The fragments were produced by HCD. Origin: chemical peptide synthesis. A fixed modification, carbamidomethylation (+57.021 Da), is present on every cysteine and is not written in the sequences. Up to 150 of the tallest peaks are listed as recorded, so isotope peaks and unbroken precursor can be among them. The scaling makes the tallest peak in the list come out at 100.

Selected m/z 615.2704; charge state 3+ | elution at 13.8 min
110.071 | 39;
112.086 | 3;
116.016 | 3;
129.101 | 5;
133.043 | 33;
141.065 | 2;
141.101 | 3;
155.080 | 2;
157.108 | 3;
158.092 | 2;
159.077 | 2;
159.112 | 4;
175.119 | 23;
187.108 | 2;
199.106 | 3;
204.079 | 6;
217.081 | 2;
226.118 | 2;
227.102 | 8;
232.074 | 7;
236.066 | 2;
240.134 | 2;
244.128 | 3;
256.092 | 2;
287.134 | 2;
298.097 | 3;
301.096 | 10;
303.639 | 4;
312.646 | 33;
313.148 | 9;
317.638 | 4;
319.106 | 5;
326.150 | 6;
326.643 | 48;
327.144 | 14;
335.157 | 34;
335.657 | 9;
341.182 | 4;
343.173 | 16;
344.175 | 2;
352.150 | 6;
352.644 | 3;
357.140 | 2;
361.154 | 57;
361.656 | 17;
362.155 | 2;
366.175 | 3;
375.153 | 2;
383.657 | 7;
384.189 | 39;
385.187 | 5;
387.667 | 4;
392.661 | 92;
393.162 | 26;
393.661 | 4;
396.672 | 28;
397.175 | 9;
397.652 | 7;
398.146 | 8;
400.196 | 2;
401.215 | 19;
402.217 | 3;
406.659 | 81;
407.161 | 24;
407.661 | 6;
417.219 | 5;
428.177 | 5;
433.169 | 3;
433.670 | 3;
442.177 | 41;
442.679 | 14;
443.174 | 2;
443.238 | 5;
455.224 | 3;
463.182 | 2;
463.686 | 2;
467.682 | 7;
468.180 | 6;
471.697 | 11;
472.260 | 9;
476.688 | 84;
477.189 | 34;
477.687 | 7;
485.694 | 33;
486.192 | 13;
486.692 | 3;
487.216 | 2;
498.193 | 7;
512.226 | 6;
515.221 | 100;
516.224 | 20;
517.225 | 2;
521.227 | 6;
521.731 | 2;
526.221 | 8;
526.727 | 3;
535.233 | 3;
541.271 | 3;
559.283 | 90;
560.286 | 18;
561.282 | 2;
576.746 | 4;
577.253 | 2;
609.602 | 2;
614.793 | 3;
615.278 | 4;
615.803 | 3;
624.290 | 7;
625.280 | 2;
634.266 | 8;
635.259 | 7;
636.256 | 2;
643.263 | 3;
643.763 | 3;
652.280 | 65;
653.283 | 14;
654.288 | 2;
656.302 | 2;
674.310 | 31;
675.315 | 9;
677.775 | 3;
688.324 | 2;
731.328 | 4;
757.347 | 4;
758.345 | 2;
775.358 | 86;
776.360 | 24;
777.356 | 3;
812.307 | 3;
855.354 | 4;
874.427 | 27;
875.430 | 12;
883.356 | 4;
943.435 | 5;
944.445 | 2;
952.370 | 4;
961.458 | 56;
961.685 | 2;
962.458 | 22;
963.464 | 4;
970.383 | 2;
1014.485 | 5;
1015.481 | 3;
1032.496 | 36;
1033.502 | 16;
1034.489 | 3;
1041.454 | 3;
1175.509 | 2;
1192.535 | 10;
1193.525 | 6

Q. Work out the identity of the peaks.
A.
- y1 +R, 175.119
- y3 +PE, 401.215
- y5 +SA, 559.283
- y6 +D, 674.310
- y7 +T, 775.358
- y8 +V, 874.427
- y9 +S, 961.458
- y10 +A, 1032.496
- y11 +C, 1192.535
- b3 +RAD, 343.173
- b4 +G, 400.196
- b5 +D, 515.221
- b6 +H, 652.280
- b6^2+, 326.643
- b7 +C, 812.307
- b7^2+, 406.659
- b8 +A, 883.356
- b8^2+, 442.177
- b9 +S, 970.383
- b9^2+, 485.694
- b10^2+ +V, 535.233
- b12^2+ +TD, 643.263
- y1-H2O, 157.108
- y1-NH3, 158.092
- y2-NH3, 287.134
- y3-NH3, 384.189
- y4-NH3, 455.224
- y5-H2O, 541.271
- y6-H2O, 656.302
- y7-H2O, 757.347
- y10-H2O, 1014.485
- y11-NH3, 1175.509
- b3-NH3, 326.150
- b5-NH3, 498.193
- b6-H2O, 634.266
- b6-NH3, 635.259
- b6-H2O^2+, 317.638
- b7-H2O^2+, 397.652
- b7-NH3^2+, 398.146
- b8-H2O^2+, 433.169
- b9-H2O, 952.370
- b9-H2O^2+, 476.688
- b10-H2O^2+, 526.221
- b11-H2O^2+, 576.746
- b13-H2O^2+, 677.775
- a8, 855.354
- parent-NH3^3+, 609.602
- int(AS-H2O), 141.065
- int(AS), 159.077
- int(SV-CO), 159.112
- int(SV), 187.108
- int(PE-CO), 199.106
- int(CA-CO), 204.079
- int(TD), 217.081
- int(PE), 227.102
- int(CA), 232.074
- int(HC), 298.097
- int(CAS-H2O), 301.096
- int(CAS), 319.106
- int(TDSA), 375.153
- H immonium, 110.071
- R-NH3 immonium, 112.086
- C(cam) immonium, 133.043
- b6^2+ M+1, 327.144
- b3 M+1, 344.175
- y3 M+1, 402.217
- b7^2+ M+1, 407.161
- b7^2+ M+2, 407.661
- b8-H2O^2+ M+1, 433.670
- b8^2+ M+1, 442.679
- b9-H2O^2+ M+1, 477.189
- b9-H2O^2+ M+2, 477.687
- b9^2+ M+1, 486.192
- b9^2+ M+2, 486.692
- b5 M+1, 516.224
- b5 M+2, 517.225
- b10-H2O^2+ M+1, 526.727
- y5 M+1, 560.286
- b11-H2O^2+ M+1, 577.253
- b12^2+ M+1, 643.763
- b6 M+1, 653.283
- b6 M+2, 654.288
- y6 M+1, 675.315
- y7-H2O M+1, 758.345
- y7 M+1, 776.360
- y8 M+1, 875.430
- y9 M+1, 962.458
- y9 M+2, 963.464
- y10-H2O M+1, 1015.481
- y10 M+1, 1033.502

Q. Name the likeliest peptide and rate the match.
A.
1. RADGDHCASVTDSAPER | confident

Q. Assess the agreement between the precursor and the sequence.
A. The m/z should be 615.2711 in theory, so the error is -1.1 ppm.

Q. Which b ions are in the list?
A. b3, b4, b5, b6, b7, b8, b9, b10 and b12.

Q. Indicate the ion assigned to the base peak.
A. What appears at m/z 515.221 is b5, namely the first 5 residues (RADGD), charge 1+.

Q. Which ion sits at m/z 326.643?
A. mz=326.643; ion=b6^2+; description=the first 6 residues (RADGDH), charge 2+